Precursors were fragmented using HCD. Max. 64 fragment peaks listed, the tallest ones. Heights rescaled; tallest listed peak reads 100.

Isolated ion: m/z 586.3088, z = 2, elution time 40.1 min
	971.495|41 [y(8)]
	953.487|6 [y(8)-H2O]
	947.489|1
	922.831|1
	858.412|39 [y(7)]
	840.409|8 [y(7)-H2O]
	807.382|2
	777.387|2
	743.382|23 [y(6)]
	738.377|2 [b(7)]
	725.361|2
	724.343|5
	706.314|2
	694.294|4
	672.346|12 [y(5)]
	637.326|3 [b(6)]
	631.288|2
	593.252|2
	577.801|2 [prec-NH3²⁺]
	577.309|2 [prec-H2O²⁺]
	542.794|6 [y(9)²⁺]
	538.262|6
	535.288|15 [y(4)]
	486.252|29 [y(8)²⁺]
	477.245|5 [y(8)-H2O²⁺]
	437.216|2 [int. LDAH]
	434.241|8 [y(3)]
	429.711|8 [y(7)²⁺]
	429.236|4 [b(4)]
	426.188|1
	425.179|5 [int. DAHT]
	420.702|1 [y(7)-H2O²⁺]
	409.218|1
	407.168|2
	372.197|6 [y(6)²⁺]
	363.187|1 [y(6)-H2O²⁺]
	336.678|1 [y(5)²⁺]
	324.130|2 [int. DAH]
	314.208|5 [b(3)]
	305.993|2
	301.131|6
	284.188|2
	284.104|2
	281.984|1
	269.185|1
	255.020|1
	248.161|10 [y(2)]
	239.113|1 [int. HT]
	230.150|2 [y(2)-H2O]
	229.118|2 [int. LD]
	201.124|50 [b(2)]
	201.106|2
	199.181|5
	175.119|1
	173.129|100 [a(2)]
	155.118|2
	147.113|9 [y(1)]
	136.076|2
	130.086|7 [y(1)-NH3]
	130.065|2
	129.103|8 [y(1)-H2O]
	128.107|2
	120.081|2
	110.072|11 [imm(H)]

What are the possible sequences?
SLLDAHTWTK
Confidence: 99%

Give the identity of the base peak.
m/z 173.129 is a(2): the first 2 residues (SL), charge 1+, minus CO.

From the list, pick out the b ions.
b2, b3, b4, b6 and b7.

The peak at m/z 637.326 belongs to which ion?
The signal at m/z 637.326 corresponds to b(6), namely the first 6 residues (SLLDAH), charge 1+.

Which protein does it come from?
Dual specificity protein phosphatase 21 (DUSP21, Q9H596), residues 128 to 137 (not unique: other genes encoding it, 1).